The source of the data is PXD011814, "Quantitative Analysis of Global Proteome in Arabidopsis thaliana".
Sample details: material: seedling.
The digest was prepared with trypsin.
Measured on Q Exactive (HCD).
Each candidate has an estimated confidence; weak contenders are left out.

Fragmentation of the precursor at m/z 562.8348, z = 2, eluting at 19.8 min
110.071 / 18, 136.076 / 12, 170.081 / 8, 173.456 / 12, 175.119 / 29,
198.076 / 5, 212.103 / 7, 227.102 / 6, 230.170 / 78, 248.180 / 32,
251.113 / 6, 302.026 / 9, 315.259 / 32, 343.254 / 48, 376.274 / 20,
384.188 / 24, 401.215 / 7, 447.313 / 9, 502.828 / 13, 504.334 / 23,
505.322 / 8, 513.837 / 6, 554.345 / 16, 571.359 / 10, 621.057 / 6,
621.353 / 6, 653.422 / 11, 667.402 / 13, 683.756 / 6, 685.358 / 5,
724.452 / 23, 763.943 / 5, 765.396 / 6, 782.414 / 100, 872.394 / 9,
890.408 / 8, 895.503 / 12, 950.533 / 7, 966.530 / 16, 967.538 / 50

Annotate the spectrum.
y1 (175.119), internal PN (212.103), internal PE (227.102), intact tag (230.170), a1 (315.259), b1 (343.254), y3-NH3 (384.188), y3 (401.215), b3 (554.345), b4 (653.422), y6 (685.358), b5 (724.452), y7-NH3 (765.396), y7 (782.414), b7 (950.533)

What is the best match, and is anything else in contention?
(+229.16)-LPNVAPER, probability 99%

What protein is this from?
Probable acyl-CoA dehydrogenase IBR3 (IBR3, Q8RWZ3), residues 136 to 143 (other genes whose proteins hold it: 2).

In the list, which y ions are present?
y1, y3, y6 and y7.

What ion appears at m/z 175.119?
mz=175.119; ion=y1; description=the last residue (R), charge 1+

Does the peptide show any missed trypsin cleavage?
No missed sites.